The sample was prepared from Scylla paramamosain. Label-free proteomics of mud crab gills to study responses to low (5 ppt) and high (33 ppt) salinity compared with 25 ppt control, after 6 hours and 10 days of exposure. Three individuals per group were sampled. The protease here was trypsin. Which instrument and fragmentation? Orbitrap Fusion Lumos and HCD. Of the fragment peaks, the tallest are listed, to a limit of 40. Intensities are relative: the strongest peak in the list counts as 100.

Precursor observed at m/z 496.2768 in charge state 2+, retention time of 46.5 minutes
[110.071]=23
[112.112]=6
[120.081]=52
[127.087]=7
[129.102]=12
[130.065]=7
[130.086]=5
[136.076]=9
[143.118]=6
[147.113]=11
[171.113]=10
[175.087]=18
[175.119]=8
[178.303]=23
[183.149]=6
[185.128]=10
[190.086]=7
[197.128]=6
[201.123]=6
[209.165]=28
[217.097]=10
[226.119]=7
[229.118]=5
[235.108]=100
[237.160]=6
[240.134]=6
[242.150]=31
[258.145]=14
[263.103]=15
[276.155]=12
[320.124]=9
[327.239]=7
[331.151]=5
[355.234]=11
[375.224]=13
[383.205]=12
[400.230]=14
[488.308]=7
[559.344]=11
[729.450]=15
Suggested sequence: DFGLALVEK
Probability correct: 0.99
Modifications: none
Precursor mass error: +0.5 ppm
Matched intensity: 62%
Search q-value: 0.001
Taxon: Scylla paramamosain
Fragment matches: [(120.081, "F immonium"), (129.102, "y1-18"), (130.086, "y1-17"), (143.118, "internal GL-28"), (147.113, "y1"), (171.113, "internal GL"), (185.128, "internal LA"), (201.123, "internal VE-28"), (229.118, "internal VE"), (235.108, "a2"), (242.150, "internal GLA"), (258.145, "y2-18"), (263.103, "b2"), (276.155, "y2"), (320.124, "b3"), (355.234, "internal GLAL"), (375.224, "y3"), (488.308, "y4"), (559.344, "y5"), (729.450, "y7")]